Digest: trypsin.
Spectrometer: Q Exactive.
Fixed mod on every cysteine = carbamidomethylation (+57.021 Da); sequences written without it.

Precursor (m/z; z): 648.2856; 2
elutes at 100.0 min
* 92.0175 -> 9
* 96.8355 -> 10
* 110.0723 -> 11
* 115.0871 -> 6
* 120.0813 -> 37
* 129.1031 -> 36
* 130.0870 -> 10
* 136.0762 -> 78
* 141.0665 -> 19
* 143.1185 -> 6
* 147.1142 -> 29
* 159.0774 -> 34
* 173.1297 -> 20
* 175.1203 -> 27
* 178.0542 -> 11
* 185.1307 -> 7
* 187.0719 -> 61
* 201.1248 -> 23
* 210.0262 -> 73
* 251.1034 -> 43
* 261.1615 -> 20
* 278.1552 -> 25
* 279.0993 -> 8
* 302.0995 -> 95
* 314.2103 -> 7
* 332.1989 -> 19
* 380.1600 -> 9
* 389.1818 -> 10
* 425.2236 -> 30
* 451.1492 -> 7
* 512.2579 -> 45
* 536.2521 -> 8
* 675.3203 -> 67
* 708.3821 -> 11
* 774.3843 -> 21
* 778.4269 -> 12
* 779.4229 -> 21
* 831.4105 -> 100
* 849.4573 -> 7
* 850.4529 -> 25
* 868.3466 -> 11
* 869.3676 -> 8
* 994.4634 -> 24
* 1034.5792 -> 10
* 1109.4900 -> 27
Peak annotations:
* 120.0813 = immonium F
* 129.1031 = y1-H2O
* 130.0870 = y1-NH3
* 136.0762 = immonium Y
* 147.1142 = y1
* 159.0774 = a2
* 187.0719 = b2
* 251.1034 = internal YS
* 278.1552 = y2
* 279.0993 = internal DY
* 302.0995 = b3
* 425.2236 = y3
* 451.1492 = internal DDYG
* 512.2579 = y4
* 675.3203 = y5
* 774.3843 = y6
* 831.4105 = y7
* 994.4634 = y8
* 1109.4900 = y9
Plausible peptides:
1. ADDYGVYSFMK (99%)
PTMs: none; Calculated monoisotopic mass: 1294.5540 Da; Cleavages seen: 9 of 10; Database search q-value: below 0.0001; Observed mass: 1294.557 Da; Order not shown by the fragments: A1-D2